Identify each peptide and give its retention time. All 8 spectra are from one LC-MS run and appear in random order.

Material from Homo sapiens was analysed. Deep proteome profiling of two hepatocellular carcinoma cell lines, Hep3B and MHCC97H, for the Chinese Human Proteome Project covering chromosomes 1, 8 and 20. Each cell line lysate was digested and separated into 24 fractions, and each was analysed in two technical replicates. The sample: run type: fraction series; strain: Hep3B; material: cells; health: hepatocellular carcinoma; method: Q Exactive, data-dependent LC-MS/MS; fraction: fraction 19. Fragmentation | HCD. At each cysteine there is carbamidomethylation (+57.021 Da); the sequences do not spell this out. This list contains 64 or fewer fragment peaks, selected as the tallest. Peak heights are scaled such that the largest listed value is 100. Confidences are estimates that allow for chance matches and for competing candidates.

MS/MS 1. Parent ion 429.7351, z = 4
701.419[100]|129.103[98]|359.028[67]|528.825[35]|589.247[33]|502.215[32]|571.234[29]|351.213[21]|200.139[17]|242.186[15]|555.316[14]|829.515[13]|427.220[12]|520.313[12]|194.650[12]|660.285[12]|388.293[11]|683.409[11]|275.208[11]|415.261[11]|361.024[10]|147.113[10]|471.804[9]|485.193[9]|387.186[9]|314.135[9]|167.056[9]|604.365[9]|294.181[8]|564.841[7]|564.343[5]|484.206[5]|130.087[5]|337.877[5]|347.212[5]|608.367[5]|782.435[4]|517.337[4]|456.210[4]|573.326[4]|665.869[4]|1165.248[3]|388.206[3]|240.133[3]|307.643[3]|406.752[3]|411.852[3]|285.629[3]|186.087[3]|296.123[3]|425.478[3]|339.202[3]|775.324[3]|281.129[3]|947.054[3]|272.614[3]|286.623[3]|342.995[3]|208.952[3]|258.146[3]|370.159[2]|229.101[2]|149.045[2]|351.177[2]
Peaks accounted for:
147.113,y1
275.208,y2
388.293,y3
194.650,y3++
517.337,y4
604.365,y5
701.419,y6
351.213,y6++
829.515,y7
415.261,y7++
471.804,y8++
528.825,y9++
564.343,y10++
258.146,b2
387.186,b3
502.215,b4
589.247,b5
660.285,b6
129.103,y1-H2O
130.087,y1-NH3
683.409,y6-H2O
406.752,y7-NH3++
520.313,y9-NH3++
240.133,b2-H2O
370.159,b3-NH3
484.206,b4-H2O
485.193,b4-NH3
571.234,b5-H2O
425.478,parent-NH3++++
186.087,int AN
242.186,int LK
296.123,int PSE-H2O
314.135,int PSE
427.220,int PSEL
555.316,int PSELK
564.841,y10++ isotope
Top candidate: KEEDSANLKPSELKK (very strong)
RT: 12.9 min

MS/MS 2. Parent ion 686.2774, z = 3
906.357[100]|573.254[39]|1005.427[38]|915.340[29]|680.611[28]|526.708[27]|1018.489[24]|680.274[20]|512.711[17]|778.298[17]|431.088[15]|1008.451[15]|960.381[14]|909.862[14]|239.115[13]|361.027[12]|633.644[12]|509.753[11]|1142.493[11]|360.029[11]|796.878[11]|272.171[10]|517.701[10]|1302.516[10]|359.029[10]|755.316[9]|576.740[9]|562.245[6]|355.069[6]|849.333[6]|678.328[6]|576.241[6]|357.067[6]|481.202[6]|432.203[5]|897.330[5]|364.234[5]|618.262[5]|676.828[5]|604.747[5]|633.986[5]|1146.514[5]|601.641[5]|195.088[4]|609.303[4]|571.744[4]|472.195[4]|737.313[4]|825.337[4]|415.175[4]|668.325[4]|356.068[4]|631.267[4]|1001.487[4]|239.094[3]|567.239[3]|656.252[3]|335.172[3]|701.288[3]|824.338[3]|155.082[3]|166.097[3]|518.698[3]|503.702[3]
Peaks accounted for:
272.171,y2
432.203,y3
618.262,y5
778.298,y6
849.333,y7
906.357,y8
1005.427,y9
1142.493,y10
571.744,y10++
1302.516,y11
701.288,y12++
909.862,y15++
960.381,y16++
239.115,b2
656.252,b5
755.316,b6
915.340,b7
526.708,b8++
576.241,b9++
604.747,b10++
415.175,y3-NH3
737.313,b6-H2O
897.330,b7-H2O
517.701,b8-H2O++
567.239,b9-H2O++
631.267,b11-H2O++
680.274,parent-H2O+++
680.611,parent-NH3+++
Top candidate: HTCEQVCHVGACGECPR (very strong)
RT: 12.9 min

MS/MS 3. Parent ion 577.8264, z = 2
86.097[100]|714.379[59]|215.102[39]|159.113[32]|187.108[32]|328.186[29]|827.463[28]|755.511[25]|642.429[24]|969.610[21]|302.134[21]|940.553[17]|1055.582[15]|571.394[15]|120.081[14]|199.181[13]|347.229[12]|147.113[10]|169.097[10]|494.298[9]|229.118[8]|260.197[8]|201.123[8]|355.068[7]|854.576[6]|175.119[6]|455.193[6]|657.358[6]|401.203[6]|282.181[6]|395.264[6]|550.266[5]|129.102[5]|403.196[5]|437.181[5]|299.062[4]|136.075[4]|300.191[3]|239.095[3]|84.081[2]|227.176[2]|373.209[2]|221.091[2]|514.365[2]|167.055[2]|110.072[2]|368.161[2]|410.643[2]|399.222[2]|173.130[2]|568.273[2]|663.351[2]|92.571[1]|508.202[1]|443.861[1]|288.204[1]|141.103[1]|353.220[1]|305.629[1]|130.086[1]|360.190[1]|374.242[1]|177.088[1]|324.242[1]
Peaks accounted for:
147.113,y1
260.197,y2
347.229,y3
494.298,y4
657.358,y5
714.379,y6
827.463,y7
940.553,y8
1055.582,y9
215.102,b2
328.186,b3
129.102,y1-H2O
130.086,y1-NH3
187.108,a2
300.191,a3
173.130,int SL-CO
199.181,int LL-CO
201.123,int SL
221.091,int GY
227.176,int LL
229.118,int DL
368.161,int GYF
399.222,int DLLG
455.193,int GYFS
84.081,immonium K-NH3
86.097,immonium L/I
120.081,immonium F
136.075,immonium Y
Top candidate: VDLLGYFSLK (very strong)
RT: 49.0 min

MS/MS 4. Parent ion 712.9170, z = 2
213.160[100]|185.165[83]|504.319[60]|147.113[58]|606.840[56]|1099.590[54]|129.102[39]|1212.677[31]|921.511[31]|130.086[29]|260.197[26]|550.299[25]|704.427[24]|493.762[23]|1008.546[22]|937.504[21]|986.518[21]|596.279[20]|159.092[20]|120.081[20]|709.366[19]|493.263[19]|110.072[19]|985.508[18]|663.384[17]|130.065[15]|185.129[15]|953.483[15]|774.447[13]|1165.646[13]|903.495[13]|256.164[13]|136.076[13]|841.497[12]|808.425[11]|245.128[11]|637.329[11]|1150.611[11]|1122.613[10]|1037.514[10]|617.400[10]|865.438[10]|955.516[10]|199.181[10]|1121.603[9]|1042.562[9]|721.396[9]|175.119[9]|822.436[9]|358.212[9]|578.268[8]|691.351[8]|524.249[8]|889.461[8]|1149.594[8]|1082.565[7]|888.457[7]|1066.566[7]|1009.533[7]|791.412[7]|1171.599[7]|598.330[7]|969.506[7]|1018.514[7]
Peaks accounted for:
147.113,y1
260.197,y2
504.319,y4
617.400,y5
704.427,y6
841.497,y7
1042.562,y9
1099.590,y10
550.299,y10++
1212.677,y11
606.840,y11++
663.384,y12++
213.160,b2
721.396,b7
808.425,b8
921.511,b9
1165.646,b11
129.102,y1-H2O
130.086,y1-NH3
1082.565,y10-NH3
598.330,y11-NH3++
791.412,b8-NH3
903.495,b9-H2O
185.165,a2
245.128,int PF
358.212,int LPF
110.072,immonium H
120.081,immonium F
Top candidate: VLIGSNHSLPFLK (very strong)
RT: 35.4 min

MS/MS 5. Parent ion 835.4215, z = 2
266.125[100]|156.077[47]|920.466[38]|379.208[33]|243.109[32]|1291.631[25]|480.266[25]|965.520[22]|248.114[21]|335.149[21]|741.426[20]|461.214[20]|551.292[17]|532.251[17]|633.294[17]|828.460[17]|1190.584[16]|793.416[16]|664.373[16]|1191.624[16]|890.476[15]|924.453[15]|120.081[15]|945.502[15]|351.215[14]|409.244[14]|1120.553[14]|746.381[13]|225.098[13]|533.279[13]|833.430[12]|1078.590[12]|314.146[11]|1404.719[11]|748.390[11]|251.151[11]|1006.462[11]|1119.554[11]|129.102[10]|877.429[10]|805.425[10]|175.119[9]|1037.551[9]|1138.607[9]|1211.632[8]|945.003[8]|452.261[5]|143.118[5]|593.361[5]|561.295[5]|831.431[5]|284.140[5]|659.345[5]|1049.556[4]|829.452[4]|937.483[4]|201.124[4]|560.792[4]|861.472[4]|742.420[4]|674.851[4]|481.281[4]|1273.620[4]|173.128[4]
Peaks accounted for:
156.077,y1
243.109,y2
314.146,y3
461.214,y4
532.251,y5
633.294,y6
746.381,y7
877.429,y8
1006.462,y9
1119.554,y10
1190.584,y11
1291.631,y12
1404.719,y13
266.125,b3
379.208,b4
551.292,b6
664.373,b7
793.416,b8
924.453,b9
1037.551,b10
1138.607,b11
225.098,y2-H2O
1273.620,y12-H2O
248.114,b3-H2O
533.279,b6-H2O
560.792,b11-H2O++
1191.624,b12-H2O
351.215,a4
251.151,int HL
120.081,immonium F
561.295,b11-H2O++ isotope
1120.553,y10 isotope
Top candidate: GAHLTALEMLTAFASH (very strong)
RT: 49.1 min

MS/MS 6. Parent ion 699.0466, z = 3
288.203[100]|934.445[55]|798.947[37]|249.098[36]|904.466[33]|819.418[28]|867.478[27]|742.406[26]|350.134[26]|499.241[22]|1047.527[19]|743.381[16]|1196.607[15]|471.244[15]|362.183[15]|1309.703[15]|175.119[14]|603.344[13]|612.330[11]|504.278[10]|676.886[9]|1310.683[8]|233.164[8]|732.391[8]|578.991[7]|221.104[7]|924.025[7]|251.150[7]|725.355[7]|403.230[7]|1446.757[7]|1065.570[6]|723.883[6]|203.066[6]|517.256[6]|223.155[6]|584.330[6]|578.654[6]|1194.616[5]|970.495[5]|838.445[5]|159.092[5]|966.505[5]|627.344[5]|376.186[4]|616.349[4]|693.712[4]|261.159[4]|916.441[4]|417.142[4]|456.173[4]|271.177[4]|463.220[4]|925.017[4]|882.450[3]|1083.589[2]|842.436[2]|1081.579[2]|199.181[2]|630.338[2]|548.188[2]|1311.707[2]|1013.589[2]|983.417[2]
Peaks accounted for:
175.119,y1
288.203,y2
403.230,y3
742.406,y12++
798.947,y13++
867.478,y14++
578.654,y14+++
924.025,y15++
616.349,y15+++
249.098,b2
362.183,b3
499.241,b4
612.330,b5
842.436,b7
970.495,b8
676.886,b11++
904.466,b15++
271.177,y2-NH3
882.450,y7-NH3
725.355,b6-H2O
1065.570,b9-H2O
838.445,b14-NH3++
221.104,a2
471.244,a4
584.330,a5
223.155,int HL-CO
251.150,int HL
456.173,int PQDD
578.991,y14+++ isotope
Top candidate: [Gln->pyro-Glu]-QHLHLMVQLLRPQDDIR (very strong)
Likely also present: SDFLDSEVSELR, 2+, precursor 698.83. Ions: b2 203.066, b3 350.134, b4 463.220, y4 504.278, y5 603.344, y6 732.391, y7 819.418, y8 934.445, y9 1047.527
RT: 37.8 min

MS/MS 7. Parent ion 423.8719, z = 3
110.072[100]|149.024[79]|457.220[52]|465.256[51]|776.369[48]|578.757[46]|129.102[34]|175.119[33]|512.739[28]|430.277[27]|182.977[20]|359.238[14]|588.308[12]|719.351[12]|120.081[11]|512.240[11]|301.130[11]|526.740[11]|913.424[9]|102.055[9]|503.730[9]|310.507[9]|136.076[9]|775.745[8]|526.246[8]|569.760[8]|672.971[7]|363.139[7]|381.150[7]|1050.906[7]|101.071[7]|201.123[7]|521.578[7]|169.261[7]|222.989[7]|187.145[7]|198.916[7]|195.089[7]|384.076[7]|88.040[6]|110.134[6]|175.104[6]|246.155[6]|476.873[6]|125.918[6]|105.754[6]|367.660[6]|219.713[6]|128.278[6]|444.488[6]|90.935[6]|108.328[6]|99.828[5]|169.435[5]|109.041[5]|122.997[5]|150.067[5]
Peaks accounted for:
175.119,y1
246.155,y2
359.238,y3
430.277,y4
719.351,y6
776.369,y7
913.424,y8
457.220,y8++
578.757,y10++
512.240,y9-H2O++
569.760,y10-H2O++
503.730,b9-H2O++
201.123,a2
195.089,int HG
381.150,int DQH
88.040,immonium D
101.071,immonium Q
102.055,immonium E
110.072,immonium H
Top candidate: IDQHGCEAIAR (very strong)
RT: 13.0 min

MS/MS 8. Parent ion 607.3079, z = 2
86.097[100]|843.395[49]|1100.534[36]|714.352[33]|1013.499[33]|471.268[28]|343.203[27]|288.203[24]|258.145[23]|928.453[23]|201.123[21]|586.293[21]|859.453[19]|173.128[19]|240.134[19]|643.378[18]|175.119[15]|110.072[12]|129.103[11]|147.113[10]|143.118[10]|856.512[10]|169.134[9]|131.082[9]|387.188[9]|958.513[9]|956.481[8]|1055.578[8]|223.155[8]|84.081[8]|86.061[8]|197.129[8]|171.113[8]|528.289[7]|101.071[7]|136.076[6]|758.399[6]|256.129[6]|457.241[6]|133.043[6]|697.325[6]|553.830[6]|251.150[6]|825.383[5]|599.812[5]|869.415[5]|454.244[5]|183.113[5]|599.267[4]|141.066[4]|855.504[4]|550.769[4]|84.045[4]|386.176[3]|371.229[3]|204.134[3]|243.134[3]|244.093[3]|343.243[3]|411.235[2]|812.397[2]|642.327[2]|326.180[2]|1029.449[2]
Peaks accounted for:
175.119,y1
471.268,y4
586.293,y5
714.352,y6
843.395,y7
956.481,y8
1013.499,y9
1100.534,y10
550.769,y10++
201.123,b2
258.145,b3
371.229,b4
326.180,y3-NH3
454.244,y4-NH3
697.325,y6-NH3
825.383,y7-H2O
183.113,b2-H2O
240.134,b3-H2O
173.128,a2
143.118,int GL-CO
171.113,int GL
243.134,int LE
244.093,int QD
387.188,int SGLE
84.045,immonium E-H2O
86.097,immonium L/I
101.071,immonium Q
Top candidate: ISGLEQDQPAR (strong)
RT: 15.9 min